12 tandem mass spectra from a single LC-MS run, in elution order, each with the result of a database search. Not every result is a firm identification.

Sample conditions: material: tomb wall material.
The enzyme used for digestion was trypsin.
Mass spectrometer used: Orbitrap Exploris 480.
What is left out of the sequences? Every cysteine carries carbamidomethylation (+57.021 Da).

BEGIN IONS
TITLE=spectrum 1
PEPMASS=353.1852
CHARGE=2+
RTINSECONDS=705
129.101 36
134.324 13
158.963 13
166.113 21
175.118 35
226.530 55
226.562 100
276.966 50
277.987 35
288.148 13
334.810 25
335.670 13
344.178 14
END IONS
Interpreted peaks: [(175.118, "y1"), (344.178, "precursor-H2O++")]
Peptide candidates:
1. KGGSSNR, probability 0.45

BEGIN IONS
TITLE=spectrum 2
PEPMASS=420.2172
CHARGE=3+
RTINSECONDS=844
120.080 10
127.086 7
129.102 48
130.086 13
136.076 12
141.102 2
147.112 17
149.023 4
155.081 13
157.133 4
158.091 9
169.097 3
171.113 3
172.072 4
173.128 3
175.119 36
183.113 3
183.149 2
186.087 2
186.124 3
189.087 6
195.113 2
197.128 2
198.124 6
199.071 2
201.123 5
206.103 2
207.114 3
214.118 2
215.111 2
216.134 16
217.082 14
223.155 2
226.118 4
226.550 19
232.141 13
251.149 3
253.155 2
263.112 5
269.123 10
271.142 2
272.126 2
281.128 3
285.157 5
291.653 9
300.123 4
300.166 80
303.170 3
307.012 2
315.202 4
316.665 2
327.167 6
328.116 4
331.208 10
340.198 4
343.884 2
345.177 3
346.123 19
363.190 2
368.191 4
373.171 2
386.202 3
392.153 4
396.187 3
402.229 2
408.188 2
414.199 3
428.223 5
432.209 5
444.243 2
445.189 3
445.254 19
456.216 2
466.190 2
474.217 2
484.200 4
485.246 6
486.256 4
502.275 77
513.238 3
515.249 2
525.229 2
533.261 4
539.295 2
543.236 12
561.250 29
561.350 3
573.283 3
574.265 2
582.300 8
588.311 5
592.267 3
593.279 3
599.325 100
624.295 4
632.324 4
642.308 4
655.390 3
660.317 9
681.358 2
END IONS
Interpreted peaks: [(175.119, "y1"), (599.325, "y5"), (300.166, "y5++"), (201.123, "b2"), (345.177, "b4"), (432.209, "b5"), (561.250, "b6"), (660.317, "b7"), (158.091, "y1-NH3"), (582.300, "y5-NH3"), (291.653, "y5-NH3++"), (183.113, "b2-H2O"), (327.167, "b4-H2O"), (414.199, "b5-H2O"), (543.236, "b6-H2O"), (642.308, "b7-H2O"), (173.128, "a2"), (632.324, "a7"), (373.171, "int GSEV")]
Peptide candidates:
1. SLSGSEVSLHSR, probability 0.50

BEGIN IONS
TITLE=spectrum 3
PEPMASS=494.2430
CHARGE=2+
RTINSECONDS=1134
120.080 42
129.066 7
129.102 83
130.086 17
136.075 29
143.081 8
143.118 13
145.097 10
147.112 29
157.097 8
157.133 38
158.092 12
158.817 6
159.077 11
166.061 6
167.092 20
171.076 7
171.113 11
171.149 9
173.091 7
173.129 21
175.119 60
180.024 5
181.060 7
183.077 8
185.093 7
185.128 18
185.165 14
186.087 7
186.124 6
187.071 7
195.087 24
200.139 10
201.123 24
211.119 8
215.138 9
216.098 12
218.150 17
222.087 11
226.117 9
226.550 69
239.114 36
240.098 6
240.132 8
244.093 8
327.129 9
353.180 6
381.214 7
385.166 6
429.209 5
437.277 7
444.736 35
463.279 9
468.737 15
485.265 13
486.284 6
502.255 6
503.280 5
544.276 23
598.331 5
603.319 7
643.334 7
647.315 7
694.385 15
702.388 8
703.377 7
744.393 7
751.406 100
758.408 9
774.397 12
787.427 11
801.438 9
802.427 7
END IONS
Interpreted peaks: [(147.112, "y1"), (218.150, "y2"), (381.214, "y3"), (544.276, "y4"), (744.393, "y6"), (244.093, "b2"), (129.102, "y1-H2O"), (130.086, "y1-NH3"), (200.139, "y2-H2O"), (201.123, "y2-NH3"), (327.129, "b3-H2O"), (216.098, "a2"), (136.075, "imm(Y)")]
Peptide candidates:
1. ENTVYYAK, probability 0.90
Modifications: none; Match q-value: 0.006

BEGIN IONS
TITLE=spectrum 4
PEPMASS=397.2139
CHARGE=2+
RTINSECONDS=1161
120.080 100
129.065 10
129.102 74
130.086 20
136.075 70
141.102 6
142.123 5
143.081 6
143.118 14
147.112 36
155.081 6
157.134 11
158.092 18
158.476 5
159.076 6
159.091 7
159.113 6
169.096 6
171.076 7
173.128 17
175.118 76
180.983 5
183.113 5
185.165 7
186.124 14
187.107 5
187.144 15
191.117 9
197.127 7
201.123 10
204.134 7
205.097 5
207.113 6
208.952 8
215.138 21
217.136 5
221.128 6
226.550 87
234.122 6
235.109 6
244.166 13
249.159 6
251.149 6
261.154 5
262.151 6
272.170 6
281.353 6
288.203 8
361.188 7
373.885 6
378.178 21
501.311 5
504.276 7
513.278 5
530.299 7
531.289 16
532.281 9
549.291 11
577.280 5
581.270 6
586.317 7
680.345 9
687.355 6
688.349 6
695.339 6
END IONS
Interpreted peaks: none made
Peptide candidates: no peptide assigned

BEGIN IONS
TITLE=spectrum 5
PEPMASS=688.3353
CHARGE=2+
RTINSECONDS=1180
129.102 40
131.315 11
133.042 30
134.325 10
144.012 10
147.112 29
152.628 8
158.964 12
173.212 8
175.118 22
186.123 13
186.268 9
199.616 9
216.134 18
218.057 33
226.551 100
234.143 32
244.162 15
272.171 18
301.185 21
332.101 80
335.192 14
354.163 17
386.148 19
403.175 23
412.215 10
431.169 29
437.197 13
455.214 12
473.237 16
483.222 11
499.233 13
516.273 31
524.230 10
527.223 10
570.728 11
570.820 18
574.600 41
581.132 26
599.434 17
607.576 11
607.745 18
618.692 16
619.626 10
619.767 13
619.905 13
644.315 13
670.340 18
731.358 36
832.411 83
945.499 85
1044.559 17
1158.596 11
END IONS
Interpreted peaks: [(175.118, "y1"), (945.499, "y8"), (1044.559, "y9"), (1158.596, "y10"), (218.057, "b2"), (332.101, "b3"), (431.169, "b4"), (403.175, "a4"), (133.042, "imm(C(cam))")]
Peptide candidates:
1. GCNVTANWRAAR, probability 0.40

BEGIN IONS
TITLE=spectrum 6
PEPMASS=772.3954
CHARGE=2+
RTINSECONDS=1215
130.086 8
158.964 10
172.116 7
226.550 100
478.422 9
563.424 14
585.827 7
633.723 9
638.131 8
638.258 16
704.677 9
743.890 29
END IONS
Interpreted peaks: [(638.258, "b5")]
Peptide candidates:
1. YDEVMATYILLGR, probability 0.15
2. YDEVMATYLLLGR, probability 0.15
The sequence fits with Ile and with Leu.

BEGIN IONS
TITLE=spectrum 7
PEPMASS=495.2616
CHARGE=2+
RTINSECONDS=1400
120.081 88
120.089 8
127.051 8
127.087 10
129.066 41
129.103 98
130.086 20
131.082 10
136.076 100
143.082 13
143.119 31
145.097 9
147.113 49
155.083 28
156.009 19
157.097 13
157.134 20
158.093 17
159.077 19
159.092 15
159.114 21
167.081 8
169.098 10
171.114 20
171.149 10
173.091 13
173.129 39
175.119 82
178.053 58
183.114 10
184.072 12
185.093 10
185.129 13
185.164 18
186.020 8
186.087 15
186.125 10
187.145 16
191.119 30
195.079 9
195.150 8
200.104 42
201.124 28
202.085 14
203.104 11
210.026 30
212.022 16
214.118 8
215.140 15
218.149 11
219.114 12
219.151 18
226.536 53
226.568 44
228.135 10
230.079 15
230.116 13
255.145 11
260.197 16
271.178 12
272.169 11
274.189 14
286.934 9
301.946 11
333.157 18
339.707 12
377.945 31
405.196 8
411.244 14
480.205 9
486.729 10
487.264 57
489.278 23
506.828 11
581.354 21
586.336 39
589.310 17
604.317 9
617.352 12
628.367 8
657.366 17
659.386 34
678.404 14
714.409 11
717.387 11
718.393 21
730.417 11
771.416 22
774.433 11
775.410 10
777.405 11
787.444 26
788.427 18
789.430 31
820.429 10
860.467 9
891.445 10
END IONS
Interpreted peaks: [(175.119, "y1"), (272.169, "y2"), (487.264, "y5"), (586.336, "y6"), (657.366, "y7"), (771.416, "y8"), (219.114, "b2"), (333.157, "b3"), (158.093, "y1-NH3"), (255.145, "y2-NH3"), (191.119, "a2"), (120.081, "imm(F)")]
Peptide candidates:
1. AFNAVGGTPR, probability 0.85
Modifications: none; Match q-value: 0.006

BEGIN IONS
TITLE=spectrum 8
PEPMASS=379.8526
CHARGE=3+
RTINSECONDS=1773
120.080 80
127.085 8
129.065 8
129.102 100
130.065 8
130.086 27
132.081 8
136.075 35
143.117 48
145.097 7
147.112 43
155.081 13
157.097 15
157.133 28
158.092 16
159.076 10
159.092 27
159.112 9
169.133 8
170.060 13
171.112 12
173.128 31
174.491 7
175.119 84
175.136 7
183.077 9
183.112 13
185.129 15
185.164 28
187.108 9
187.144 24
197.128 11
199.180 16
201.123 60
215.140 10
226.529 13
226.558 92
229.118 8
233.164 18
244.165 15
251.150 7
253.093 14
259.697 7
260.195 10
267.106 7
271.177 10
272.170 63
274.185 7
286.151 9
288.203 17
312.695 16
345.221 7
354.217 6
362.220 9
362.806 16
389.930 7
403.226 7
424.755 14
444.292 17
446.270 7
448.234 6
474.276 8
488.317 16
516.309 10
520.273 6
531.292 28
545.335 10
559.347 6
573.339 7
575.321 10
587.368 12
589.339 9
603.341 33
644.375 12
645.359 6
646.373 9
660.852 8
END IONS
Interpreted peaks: none made
Peptide candidates: unknown

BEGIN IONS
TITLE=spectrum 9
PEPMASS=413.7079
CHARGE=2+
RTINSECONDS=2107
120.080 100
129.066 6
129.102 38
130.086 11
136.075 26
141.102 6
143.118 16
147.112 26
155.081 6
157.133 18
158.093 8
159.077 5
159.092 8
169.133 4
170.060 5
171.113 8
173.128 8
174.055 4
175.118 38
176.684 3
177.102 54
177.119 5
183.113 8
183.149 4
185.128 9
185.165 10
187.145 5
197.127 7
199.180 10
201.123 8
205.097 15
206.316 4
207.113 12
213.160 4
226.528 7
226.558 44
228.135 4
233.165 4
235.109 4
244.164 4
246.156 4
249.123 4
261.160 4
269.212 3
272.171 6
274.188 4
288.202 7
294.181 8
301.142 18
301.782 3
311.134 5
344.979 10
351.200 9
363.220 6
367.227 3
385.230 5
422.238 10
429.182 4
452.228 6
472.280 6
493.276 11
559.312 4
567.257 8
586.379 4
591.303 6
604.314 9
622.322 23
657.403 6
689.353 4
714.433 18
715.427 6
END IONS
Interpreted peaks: [(147.112, "y1"), (294.181, "y2"), (351.200, "y3"), (422.238, "y4"), (493.276, "y5"), (622.322, "y6"), (205.097, "b2"), (129.102, "y1-H2O"), (130.086, "y1-NH3"), (604.314, "y6-H2O"), (177.102, "a2"), (120.080, "imm(F)")]
Peptide candidates:
1. GFEAAGFK, probability 0.95
Modifications: none; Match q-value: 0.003

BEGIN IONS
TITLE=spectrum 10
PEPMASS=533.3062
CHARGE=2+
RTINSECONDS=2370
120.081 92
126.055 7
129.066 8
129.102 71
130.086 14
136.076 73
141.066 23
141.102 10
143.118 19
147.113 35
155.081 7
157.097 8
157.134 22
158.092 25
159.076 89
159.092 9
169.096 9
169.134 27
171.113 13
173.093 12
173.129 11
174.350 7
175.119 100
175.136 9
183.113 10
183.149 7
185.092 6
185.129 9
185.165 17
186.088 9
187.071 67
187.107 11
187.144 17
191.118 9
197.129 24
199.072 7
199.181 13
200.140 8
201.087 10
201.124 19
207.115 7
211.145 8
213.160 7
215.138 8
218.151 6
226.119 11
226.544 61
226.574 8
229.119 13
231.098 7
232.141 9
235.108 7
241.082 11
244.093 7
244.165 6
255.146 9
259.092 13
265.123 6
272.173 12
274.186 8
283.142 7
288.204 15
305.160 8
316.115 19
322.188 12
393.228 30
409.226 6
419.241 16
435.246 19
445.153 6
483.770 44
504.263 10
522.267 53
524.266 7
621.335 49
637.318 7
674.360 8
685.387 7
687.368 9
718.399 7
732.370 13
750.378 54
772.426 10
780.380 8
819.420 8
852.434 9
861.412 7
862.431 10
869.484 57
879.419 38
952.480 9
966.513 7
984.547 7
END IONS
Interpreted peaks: none made
Peptide candidates: unidentified

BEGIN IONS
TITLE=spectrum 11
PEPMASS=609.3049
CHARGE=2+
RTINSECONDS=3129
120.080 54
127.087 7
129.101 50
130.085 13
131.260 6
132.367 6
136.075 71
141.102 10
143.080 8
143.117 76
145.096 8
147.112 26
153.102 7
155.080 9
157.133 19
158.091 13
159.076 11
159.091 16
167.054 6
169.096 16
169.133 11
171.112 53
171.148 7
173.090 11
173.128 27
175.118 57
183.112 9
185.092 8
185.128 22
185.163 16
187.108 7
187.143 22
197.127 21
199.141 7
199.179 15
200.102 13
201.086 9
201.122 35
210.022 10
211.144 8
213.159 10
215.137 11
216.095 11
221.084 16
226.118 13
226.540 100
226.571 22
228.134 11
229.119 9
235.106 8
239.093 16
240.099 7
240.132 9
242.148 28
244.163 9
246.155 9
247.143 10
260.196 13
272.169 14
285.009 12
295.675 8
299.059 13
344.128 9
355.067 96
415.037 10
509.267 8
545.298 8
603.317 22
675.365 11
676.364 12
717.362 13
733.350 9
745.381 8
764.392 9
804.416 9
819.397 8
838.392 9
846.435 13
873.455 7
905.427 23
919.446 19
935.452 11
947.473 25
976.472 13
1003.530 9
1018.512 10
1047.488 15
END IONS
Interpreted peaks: [(147.112, "y1"), (260.196, "y2"), (603.317, "y5"), (717.362, "y6"), (905.427, "y8"), (976.472, "y9"), (1047.488, "y10"), (171.112, "b2"), (242.148, "b3"), (129.101, "y1-H2O"), (130.085, "y1-NH3"), (153.102, "b2-H2O"), (143.117, "a2")]
Peptide candidates:
1. AVAAGMNPMDLK, probability 0.90
Modifications: none; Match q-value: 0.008

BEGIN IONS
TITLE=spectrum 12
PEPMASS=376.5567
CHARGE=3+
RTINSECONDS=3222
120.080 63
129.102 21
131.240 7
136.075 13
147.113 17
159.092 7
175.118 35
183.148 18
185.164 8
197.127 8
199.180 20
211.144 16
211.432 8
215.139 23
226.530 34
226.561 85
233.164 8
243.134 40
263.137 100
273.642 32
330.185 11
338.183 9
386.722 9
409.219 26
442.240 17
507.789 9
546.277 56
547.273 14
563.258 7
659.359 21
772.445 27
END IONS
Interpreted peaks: [(175.118, "y1"), (338.183, "y2"), (409.219, "y3"), (546.277, "y4"), (273.642, "y4++"), (659.359, "y5"), (330.185, "y5++"), (772.445, "y6"), (386.722, "y6++"), (507.789, "y8++"), (442.240, "y7-H2O++"), (199.180, "a2"), (136.075, "imm(Y)")]
Peptide candidates:
1. ILELIHAYR, probability 0.98
Modifications: none; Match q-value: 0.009